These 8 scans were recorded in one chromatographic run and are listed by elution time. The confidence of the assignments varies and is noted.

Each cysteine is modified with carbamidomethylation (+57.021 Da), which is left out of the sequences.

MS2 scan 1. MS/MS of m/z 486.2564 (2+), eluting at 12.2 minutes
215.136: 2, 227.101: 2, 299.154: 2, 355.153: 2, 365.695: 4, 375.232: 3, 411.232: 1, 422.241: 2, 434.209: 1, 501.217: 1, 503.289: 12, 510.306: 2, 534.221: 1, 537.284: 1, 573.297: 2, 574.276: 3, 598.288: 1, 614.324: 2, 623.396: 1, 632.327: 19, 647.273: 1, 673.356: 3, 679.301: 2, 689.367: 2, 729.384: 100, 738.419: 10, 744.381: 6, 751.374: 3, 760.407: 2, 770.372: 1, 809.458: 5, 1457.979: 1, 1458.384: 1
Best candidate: EIPEQVTR 0.80
Annotation: 375.232 -> y3; 503.289 -> y4; 632.327 -> y5; 729.384 -> y6; 614.324 -> y5-H2O; 215.136 -> a2; 227.101 -> PE internal

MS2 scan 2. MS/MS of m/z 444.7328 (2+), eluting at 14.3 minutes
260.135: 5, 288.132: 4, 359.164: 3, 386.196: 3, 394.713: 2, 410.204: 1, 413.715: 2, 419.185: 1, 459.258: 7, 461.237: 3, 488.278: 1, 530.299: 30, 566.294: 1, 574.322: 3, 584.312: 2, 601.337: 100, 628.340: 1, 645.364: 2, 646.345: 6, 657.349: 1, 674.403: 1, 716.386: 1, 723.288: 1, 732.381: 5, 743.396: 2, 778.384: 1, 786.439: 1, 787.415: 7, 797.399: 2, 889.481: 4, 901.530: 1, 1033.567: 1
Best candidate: TWAAGNIR 0.60
Annotation: 530.299 -> y5; 601.337 -> y6; 787.415 -> y7; 288.132 -> b2; 584.312 -> y6-NH3; 260.135 -> a2

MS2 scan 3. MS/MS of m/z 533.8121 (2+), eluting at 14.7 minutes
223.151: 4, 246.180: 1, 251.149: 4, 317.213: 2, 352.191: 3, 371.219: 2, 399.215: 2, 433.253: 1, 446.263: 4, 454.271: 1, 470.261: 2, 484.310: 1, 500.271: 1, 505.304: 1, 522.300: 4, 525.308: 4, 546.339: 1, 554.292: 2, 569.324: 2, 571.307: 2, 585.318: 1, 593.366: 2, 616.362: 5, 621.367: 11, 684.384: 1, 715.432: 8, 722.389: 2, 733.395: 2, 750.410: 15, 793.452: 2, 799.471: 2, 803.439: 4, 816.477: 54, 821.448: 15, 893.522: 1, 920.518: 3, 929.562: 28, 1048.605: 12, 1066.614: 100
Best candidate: HLIGTVLADK 0.75
Annotation: 446.263 -> y4; 816.477 -> y8; 929.562 -> y9; 251.149 -> b2; 522.300 -> b5; 621.367 -> b6; 920.518 -> b9; 223.151 -> a2; 1066.614 -> prec

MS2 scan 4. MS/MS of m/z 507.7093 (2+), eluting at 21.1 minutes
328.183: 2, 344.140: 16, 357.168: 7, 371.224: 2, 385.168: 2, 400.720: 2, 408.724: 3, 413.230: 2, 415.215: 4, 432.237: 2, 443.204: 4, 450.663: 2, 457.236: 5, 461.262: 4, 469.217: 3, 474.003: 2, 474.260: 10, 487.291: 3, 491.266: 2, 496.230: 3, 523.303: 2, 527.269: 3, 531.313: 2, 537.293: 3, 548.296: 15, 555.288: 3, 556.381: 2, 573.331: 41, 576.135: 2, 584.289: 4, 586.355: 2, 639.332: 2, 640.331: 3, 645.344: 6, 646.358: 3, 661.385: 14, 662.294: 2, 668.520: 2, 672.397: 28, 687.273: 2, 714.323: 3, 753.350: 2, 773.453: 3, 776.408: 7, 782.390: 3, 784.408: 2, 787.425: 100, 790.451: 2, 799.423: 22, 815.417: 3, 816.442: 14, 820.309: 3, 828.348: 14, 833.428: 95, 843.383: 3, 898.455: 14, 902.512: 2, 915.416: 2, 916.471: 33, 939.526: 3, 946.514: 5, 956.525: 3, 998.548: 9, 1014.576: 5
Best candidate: GEDEFFDR 0.45
Annotation: 584.289 -> y4; 357.168 -> y5^2; 828.348 -> y6

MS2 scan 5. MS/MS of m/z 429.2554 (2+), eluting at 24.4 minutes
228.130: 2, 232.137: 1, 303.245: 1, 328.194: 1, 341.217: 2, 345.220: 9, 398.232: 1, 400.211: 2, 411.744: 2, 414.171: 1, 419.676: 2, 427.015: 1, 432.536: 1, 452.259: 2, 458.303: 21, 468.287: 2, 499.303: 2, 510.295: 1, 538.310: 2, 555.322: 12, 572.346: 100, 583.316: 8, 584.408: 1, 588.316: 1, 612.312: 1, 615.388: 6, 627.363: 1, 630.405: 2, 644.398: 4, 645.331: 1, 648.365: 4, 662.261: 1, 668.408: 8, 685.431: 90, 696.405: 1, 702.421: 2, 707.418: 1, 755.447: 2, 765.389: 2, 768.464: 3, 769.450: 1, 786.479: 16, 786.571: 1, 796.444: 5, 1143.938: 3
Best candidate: ATINLLGR 0.90
PTMs: none; Theoretical neutral mass: 856.5131 Da; Bond coverage: 6 of 7; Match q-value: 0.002; Protein: Phosphatidylinositol transfer protein SFH5 (PDIGIT_LOCUS13756, A0A9W4UQR0); Order not fixed by the main ion series: G7-R8
Annotation: 232.137 -> y2; 345.220 -> y3; 458.303 -> y4; 572.346 -> y5; 685.431 -> y6; 786.479 -> y7; 400.211 -> b4; 328.194 -> y3-NH3; 555.322 -> y5-NH3; 668.408 -> y6-NH3; 768.464 -> y7-H2O; 769.450 -> y7-NH3; 228.130 -> IN internal; 341.217 -> INL internal

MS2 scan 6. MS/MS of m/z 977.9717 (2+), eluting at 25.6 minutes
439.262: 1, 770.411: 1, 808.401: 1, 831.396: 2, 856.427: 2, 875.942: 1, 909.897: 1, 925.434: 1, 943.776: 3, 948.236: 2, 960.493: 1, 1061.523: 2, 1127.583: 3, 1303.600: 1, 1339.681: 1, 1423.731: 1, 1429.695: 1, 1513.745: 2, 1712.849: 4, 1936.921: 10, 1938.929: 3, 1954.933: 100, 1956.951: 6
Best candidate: no reliable match

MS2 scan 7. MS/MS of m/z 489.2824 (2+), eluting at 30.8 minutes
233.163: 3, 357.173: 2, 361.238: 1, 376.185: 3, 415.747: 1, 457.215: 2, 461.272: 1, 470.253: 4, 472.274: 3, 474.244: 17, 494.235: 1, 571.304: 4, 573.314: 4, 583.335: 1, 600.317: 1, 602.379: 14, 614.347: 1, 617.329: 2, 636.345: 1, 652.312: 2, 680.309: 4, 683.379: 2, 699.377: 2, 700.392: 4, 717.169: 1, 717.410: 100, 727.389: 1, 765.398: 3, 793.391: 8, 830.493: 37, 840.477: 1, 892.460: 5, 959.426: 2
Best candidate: FLDLQITK 0.80
Annotation: 361.238 -> y3; 602.379 -> y5; 717.410 -> y6; 830.493 -> y7; 415.747 -> y7^2; 376.185 -> b3; 617.329 -> b5; 472.274 -> y4-NH3; 700.392 -> y6-NH3; 233.163 -> a2; 357.173 -> DLQ internal

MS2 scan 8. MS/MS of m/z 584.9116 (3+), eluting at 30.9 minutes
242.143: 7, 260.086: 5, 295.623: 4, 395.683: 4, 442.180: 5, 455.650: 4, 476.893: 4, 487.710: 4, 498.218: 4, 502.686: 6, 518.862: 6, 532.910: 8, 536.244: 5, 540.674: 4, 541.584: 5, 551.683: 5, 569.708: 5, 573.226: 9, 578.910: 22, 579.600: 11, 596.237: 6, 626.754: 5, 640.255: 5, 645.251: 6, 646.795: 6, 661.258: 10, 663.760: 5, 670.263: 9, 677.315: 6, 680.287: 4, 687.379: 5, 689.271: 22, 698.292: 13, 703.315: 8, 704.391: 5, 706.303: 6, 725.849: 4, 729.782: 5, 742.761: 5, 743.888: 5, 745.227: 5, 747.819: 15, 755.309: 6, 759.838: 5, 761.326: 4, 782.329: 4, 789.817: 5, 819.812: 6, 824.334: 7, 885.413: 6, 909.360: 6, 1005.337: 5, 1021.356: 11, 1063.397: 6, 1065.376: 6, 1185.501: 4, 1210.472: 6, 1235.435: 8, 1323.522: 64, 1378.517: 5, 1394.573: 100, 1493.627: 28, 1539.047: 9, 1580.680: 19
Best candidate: unidentified

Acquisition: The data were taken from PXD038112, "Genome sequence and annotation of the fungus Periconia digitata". Sample source (organism): Periconia digitata. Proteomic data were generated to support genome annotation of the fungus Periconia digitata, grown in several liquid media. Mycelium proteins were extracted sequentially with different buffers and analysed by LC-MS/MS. The peptides come from proteins digested with trypsin. Note that the instrument was timsTOF Pro.